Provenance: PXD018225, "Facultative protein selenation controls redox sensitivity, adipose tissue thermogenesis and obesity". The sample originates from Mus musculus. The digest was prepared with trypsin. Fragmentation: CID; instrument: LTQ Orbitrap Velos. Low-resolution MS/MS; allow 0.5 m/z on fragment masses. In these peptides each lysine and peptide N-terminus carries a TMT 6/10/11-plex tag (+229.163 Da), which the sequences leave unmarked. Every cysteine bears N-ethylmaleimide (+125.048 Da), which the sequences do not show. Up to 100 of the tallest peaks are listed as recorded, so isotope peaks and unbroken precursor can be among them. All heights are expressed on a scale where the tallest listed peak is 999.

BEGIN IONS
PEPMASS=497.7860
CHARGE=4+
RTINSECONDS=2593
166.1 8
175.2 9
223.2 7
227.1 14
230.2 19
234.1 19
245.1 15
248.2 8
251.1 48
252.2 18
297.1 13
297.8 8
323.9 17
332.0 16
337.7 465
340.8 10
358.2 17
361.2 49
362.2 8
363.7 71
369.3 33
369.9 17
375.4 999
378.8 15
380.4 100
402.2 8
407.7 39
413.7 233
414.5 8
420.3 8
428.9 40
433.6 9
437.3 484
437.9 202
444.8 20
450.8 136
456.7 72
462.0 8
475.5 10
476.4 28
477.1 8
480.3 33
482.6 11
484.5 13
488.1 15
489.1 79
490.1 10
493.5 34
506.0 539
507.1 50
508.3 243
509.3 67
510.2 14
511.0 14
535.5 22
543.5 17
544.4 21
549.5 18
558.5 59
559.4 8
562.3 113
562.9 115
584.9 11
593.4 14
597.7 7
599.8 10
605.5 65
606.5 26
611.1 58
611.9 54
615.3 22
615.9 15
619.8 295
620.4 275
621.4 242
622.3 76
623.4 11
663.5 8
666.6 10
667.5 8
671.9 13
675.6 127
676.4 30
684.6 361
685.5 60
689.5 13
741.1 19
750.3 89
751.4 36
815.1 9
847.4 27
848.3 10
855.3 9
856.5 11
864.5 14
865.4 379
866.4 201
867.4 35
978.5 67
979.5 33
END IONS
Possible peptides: {"MFIEDLHNLNKR": 0.99}
Theoretical neutral mass: 1987.1079 Da; Error: +3.5 ppm; Intensity explained: 67%; Protein match: Large ribosomal subunit protein mL51 (Mrpl51, Q9CPY1); Measured neutral mass: 1987.115 Da; Stretches of unproven order: L9-R12
Peak labels:
y7+++	375.4
y6++	506.0
y5++	437.3
y6+++	337.7
b5	865.4
y9++	684.6
y8++	619.8
b2	508.3
y8+++	413.7
b5 isotope	866.4
y9-H2O++	675.6
y7++	562.3
y4++	380.4
b4	750.3
b6	978.5
b2 isotope	509.3
b7++	558.5
b1	361.2
b4 isotope	751.4
a2	480.3
b6 isotope	979.5
b5-H2O	847.4
b8++	615.3
b5-H2O isotope	848.3
b1 isotope	362.2